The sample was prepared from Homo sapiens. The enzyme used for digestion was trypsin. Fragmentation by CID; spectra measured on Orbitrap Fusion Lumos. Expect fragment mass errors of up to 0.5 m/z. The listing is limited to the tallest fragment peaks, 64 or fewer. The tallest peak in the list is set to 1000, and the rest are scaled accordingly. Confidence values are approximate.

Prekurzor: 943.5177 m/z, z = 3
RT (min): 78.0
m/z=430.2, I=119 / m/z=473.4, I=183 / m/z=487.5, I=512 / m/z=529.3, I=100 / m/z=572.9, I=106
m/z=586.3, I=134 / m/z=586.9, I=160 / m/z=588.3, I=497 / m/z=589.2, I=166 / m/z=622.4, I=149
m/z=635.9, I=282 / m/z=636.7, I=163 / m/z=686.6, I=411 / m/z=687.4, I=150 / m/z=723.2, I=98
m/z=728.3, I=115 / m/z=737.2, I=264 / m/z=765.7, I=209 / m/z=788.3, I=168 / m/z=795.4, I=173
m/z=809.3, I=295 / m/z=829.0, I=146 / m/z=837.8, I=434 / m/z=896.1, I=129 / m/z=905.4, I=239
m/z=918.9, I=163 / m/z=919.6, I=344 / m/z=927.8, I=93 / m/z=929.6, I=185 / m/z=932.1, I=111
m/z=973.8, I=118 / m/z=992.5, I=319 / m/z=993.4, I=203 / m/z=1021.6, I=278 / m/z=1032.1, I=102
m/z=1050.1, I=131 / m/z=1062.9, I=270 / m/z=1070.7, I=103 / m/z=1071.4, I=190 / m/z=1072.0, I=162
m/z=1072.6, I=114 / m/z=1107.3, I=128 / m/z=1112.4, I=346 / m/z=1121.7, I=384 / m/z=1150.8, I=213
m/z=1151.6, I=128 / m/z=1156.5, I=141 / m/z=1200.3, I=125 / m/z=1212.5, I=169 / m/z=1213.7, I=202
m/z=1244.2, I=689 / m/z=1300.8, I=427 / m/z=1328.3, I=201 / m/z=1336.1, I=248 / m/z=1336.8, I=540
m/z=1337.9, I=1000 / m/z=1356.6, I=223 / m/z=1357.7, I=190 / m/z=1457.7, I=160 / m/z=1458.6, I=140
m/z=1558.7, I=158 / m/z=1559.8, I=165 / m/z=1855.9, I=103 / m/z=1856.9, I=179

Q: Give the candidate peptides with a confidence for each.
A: [+229.1629]-LSVSK[+229.1629]PTVTTGSGYGFTVPQGMR (almost certain)

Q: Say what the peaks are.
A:
430.2 → b2
487.5 → b5^2
529.3 → b3
586.3 → b7^2
588.3 → y5
589.2 → y5+i
635.9 → b8^2
686.6 → b9^2
737.2 → b10^2
765.7 → b11^2
788.3 → y7
809.3 → b12^2
837.8 → b13^2
918.9 → b14^2
973.8 → b5
992.5 → y9
993.4 → y9+i
1021.6 → b16^2
1070.7 → b6
1071.4 → b17^2
1107.3 → y19^2
1150.8 → y20^2
1200.3 → y21^2
1212.5 → y11
1356.6 → y13
1357.7 → y13+i
1457.7 → y14
1458.6 → y14+i
1558.7 → y15
1559.8 → y15+i
1855.9 → y18

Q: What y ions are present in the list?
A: y5, y7, y9, y11, y13, y14, y15, y18, y19, y20 and y21.

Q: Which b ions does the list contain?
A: b2, b3, b5, b6, b7, b8, b9, b10, b11, b12, b13, b14, b16 and b17.